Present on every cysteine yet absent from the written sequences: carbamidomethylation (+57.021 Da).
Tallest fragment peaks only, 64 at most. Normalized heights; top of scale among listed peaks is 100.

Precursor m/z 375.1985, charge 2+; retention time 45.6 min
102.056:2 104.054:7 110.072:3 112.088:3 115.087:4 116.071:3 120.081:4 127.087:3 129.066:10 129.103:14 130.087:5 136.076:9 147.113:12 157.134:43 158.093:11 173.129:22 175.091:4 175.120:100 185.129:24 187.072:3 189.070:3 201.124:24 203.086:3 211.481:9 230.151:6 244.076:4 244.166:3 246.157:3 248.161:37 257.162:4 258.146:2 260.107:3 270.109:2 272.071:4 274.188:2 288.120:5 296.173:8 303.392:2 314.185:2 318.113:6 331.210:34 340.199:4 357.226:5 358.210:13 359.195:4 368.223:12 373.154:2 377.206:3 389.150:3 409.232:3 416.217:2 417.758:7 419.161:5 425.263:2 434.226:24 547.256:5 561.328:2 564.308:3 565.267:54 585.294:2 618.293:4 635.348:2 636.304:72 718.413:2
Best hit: IAMGETK
P(correct): 99%
Other candidates: n/a
PTMs: none
Molecular formula: C31H56N8O11S
Calculated mass: 748.3789 Da
Precursor error: +4.7 ppm
Matched intensity: 52%
Cleavages seen: 6 of 6
Source protein: Large ribosomal subunit protein uL23m (mRpL23, Q9W021)
Residues: 71-77
Species: Drosophila melanogaster
Neutral mass: 748.382 Da
Identified fragments:
102.056:2[immonium E] 104.054:7[immonium M] 110.072:3[none] 112.088:3[none] 115.087:4[none] 116.071:3[none] 120.081:4[none] 127.087:3[none] 129.066:10[none] 129.103:14[y1-H2O] 130.087:5[y1-NH3] 136.076:9[none] 147.113:12[y1] 157.134:43[a2] 158.093:11[none] 173.129:22[none] 175.091:4[internal-AM-CO] 175.120:100[none] 185.129:24[b2] 187.072:3[internal-GE] 189.070:3[internal-MG] 201.124:24[none] 203.086:3[internal-AM] 211.481:9[none] 230.151:6[y2-H2O] 244.076:4[none] 244.166:3[none] 246.157:3[none] 248.161:37[y2] 257.162:4[none] 258.146:2[none] 260.107:3[internal-AMG] 270.109:2[internal-GET-H2O] 272.071:4[none] 274.188:2[none] 288.120:5[internal-GET] 296.173:8[none] 303.392:2[none] 314.185:2[none] 318.113:6[internal-MGE] 331.210:34[none] 340.199:4[none] 357.226:5[none] 358.210:13[none] 359.195:4[y3-H2O] 368.223:12[none] 373.154:2[none] 377.206:3[y3] 389.150:3[internal-AMGE] 409.232:3[none] 416.217:2[y4-H2O] 417.758:7[none] 419.161:5[internal-MGET] 425.263:2[none] 434.226:24[y4] 547.256:5[y5-H2O] 561.328:2[none] 564.308:3[none] 565.267:54[y5] 585.294:2[none] 618.293:4[y6-H2O] 635.348:2[none] 636.304:72[y6] 718.413:2[none]

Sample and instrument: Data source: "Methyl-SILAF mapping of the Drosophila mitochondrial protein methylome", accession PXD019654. Species sampled: Drosophila melanogaster. Proteolysis: trypsin. Fragmentation | HCD.